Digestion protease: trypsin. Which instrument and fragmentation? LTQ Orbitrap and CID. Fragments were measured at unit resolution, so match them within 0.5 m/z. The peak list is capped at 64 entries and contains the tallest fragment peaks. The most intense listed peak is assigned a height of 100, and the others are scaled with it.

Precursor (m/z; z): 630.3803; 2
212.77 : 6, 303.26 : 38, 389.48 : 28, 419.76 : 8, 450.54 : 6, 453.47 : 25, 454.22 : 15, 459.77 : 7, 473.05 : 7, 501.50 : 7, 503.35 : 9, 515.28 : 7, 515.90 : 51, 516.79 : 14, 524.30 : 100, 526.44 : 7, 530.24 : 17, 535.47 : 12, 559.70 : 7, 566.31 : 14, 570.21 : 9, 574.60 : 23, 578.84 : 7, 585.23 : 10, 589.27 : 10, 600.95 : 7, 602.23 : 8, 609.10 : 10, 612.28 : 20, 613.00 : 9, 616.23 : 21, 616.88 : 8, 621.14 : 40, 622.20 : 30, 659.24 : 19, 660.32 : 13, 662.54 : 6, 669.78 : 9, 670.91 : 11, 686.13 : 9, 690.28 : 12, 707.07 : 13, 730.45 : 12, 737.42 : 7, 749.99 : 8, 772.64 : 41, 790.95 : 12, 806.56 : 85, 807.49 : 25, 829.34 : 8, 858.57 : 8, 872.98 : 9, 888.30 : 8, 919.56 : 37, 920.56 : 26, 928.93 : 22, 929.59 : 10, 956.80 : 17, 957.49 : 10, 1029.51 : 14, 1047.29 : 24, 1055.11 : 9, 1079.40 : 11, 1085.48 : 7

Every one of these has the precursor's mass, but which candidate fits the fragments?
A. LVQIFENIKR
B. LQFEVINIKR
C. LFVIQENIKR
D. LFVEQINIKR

Candidate A. Matches (b and y ions) = 13 for A, 7 for B, 9 for C and 7 for D.

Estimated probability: 99%
Marked peaks:
303.26	y2
530.24	y4
659.24	y5
806.56	y6
919.56	y7
1047.29	y8
524.30	y8²⁺
454.22	b4
730.45	b6
957.49	b8
1085.48	b9
1029.51	y8-H2O
515.28	y8-H2O²⁺
621.14	precursor-H2O²⁺
807.49	y6+i
920.56	y7+i